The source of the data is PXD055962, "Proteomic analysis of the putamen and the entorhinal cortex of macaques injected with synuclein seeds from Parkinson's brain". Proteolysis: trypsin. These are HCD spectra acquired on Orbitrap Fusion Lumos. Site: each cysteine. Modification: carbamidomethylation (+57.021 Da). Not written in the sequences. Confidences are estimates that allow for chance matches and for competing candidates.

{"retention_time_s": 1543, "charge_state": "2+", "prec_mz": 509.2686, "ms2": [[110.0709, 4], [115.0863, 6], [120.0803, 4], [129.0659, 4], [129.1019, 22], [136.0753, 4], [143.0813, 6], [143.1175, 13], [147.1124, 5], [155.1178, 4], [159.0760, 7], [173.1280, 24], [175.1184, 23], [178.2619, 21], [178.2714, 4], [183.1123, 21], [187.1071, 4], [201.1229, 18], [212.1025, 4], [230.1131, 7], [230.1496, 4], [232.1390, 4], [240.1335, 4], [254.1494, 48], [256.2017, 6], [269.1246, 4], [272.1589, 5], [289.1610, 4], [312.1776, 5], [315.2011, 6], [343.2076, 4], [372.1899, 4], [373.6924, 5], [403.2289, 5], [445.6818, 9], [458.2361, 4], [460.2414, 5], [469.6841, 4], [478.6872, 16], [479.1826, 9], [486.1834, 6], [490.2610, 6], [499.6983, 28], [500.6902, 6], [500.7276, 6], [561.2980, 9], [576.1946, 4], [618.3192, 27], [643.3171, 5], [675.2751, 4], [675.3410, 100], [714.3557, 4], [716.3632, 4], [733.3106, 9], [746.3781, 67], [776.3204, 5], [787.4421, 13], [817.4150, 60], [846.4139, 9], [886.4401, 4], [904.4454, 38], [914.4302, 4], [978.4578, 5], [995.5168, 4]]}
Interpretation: LSAAGGGTLDR (99%)
Formula: C41H72N14O16 | Calculated mass: 1016.5251 Da | Matched intensity: 62% | Bonds covered: 8 of 10 | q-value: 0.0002 | Protein: Olfactomedin 1 (OLFM1, A0A2I3M352) | Precursor neutral mass: 1016.523 Da | Residues the ladder does not order: G7-T8, L9-D10
Peak annotations:
675.3410	y7
746.3781	y8
817.4150	y9
254.1494	b3-H2O
904.4454	y10
618.3192	y6
173.1280	a2
175.1184	y1
183.1123	b2-H2O
201.1229	b2
561.2980	y5
230.1131	internal SAA
159.0760	internal SA
143.0813	internal AA
115.0863	internal AA-CO
373.6924	y8²⁺
272.1589	b3
403.2289	y3
886.4401	y10-H2O
212.1025	internal SAA-H2O
129.0659	internal AG